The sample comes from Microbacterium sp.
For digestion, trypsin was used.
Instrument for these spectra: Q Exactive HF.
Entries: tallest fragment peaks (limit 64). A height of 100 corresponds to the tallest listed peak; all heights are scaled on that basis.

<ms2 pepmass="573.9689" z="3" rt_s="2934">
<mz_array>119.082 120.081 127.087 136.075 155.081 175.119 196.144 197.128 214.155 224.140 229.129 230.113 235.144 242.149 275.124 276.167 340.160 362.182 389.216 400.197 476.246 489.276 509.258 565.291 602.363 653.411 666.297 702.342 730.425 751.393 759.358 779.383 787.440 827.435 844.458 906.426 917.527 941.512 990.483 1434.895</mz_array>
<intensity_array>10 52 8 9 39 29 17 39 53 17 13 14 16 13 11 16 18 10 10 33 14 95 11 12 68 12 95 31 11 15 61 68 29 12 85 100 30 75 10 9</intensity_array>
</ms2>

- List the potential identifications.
  VYHHEIPGGQLSNLR
Estimated confidence: high

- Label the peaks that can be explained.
  y(1) +R = 175.119, y(4) +SNL = 489.276, y(5) +L = 602.363, y(6) +Q = 730.425, y(7) +G = 787.440, y(8) +G = 844.458, y(9) +P = 941.512, b(3) +VYH = 400.197, b(5) +HE = 666.297, b(6) +I = 779.383, b(9) +PGG = 990.483, y(8)-NH3 = 827.435, a(2) = 235.144, int. PG-CO = 127.087, int. PG = 155.081, int. HH = 275.124, int. PGGQ = 340.160, imm Y = 136.075
Another precursor seems to contribute: QLFGPEAETR (2+, m/z 574.29): b(2) = 242.149, y(2) = 276.167, b(3) = 389.216, y(4) = 476.246, y(6) = 702.342, y(7) = 759.358, y(8) = 906.426